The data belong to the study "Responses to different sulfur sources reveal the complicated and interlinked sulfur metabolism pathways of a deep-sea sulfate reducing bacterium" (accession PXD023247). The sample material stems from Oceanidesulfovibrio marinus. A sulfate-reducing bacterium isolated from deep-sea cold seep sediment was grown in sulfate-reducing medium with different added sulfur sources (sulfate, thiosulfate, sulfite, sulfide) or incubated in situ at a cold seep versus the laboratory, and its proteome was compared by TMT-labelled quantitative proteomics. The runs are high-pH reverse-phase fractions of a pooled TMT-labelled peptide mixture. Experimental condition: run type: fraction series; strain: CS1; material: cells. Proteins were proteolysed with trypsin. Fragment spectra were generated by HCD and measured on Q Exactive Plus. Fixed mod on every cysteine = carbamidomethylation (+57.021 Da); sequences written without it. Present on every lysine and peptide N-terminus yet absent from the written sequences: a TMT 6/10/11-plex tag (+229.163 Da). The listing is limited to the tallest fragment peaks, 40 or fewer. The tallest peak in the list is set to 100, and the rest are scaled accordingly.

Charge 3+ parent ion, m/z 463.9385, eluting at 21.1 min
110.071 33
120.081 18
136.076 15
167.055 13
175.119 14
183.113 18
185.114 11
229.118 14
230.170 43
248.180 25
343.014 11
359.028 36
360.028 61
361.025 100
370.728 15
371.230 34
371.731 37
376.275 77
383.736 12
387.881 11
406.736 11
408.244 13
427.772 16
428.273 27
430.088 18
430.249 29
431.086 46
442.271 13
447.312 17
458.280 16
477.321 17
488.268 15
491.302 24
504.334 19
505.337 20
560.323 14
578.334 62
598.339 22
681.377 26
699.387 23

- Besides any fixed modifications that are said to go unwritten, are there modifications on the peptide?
  No reportable modification.

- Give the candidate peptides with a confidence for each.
  AEPATISDK
Assignment confidence: 0.99

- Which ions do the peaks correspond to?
  y1 at 376.275, y3 at 578.334, cleaved tag at 230.170, b2 at 430.249, b5-H2O at 681.377, y2 at 491.302, b5 at 699.387, b4 at 598.339, y3-H2O at 560.323